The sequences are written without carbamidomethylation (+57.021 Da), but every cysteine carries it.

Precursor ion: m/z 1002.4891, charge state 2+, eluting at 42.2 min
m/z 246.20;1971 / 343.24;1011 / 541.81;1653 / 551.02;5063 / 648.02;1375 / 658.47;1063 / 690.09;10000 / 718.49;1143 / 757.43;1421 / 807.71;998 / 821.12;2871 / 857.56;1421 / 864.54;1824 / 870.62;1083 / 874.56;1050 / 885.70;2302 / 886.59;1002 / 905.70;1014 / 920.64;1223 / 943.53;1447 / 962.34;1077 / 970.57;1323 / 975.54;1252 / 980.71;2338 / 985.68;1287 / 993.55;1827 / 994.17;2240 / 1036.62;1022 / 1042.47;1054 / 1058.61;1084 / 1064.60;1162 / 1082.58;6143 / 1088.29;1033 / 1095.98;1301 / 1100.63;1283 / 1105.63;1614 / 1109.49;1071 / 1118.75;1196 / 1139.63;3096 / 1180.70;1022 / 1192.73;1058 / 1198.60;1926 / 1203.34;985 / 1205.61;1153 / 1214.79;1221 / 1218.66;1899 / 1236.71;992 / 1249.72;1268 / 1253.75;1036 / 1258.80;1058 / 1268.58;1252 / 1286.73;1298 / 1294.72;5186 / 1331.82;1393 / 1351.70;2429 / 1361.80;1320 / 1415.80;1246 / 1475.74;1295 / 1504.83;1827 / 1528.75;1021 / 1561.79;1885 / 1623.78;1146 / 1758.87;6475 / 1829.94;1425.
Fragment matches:
246.20,y2
718.49,y6
874.56,y7
1100.63,y9
551.02,y9^2
690.09,y11^2
821.12,y13^2
885.70,y14^2
1286.73,b10
1415.80,b11
1528.75,b12
1758.87,b14
1829.94,b15
857.56,y7-17
970.57,y8-17
1198.60,y10-17
1361.80,y11-17
1475.74,y12-18
1623.78,y13-17
1268.58,b10-18
993.55,precursor-18^2
Likeliest peptide: SFEFDYDLLRELTEAR - high
Error: +0.0 ppm; Explained intensity: 42%; Backbone bonds with an ion: 10 of 15; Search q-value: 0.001; Precursor neutral mass: 2002.964 Da

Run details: Conditions of this sample: run type: fraction series; organism: Candidatus Nanohaloarchaeum antarcticus with Halorubrum lacusprofundi (enrichment co-culture); material: cells (whole cell protein extract); extract: SDS-PAGE gel slice, in-gel trypsin digest; fraction: gel slice 52-95 kDa. Peptides were generated by digestion with trypsin. Tandem mass spectra were obtained on Orbitrap Fusion Lumos. The fragment scans are low resolution (about ±0.5 m/z).